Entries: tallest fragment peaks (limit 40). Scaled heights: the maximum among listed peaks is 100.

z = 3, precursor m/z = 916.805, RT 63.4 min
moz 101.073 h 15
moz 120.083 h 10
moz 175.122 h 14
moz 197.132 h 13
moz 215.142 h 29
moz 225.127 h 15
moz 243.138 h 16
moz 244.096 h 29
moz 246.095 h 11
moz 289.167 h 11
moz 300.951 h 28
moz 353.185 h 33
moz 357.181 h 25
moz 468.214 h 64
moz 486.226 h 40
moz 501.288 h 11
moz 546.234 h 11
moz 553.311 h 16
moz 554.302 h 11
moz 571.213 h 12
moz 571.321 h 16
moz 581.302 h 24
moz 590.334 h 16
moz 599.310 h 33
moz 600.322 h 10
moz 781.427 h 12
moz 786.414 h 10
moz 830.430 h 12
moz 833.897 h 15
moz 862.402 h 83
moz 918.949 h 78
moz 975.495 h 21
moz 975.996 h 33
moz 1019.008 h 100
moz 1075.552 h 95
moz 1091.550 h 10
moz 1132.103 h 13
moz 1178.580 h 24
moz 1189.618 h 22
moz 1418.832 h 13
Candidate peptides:
1. ELQDIISILGMDELSDEEKTTVNR (confidence 0.99)
Elemental formula: C115H194N30O45S; Monoisotopic mass: 2747.3535 Da; Matched intensity: 84%; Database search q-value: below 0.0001; Measured neutral mass: 2747.393 Da
Assignments: 101.073 Q immonium, 175.122 y1, 215.142 a2, 225.127 b2-H2O, 243.138 b2, 244.096 int(QD), 289.167 y2, 353.185 b3-H2O, 357.181 int(LQD), 468.214 b4-H2O, 486.226 b4, 571.321 a5, 581.302 b5-H2O, 590.334 y5, 599.310 b5, 781.427 b7-H2O, 833.897 y14 2+, 862.402 y15 2+, 918.949 y16 2+, 975.495 y17 2+, 975.996 y17 2+ isotope, 1019.008 y18 2+, 1075.552 y19 2+, 1091.550 y9, 1132.103 y20 2+, 1178.580 y10, 1189.618 y21 2+

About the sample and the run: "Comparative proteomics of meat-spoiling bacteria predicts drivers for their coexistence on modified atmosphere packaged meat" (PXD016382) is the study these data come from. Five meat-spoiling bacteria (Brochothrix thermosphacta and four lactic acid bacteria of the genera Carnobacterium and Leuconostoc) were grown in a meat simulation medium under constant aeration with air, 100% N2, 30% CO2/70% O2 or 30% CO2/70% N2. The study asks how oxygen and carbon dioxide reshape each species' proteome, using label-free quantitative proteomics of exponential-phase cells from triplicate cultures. The proteins were cleaved with trypsin. Mass spectrometer: Q Exactive HF-X. Fragmentation method: HCD.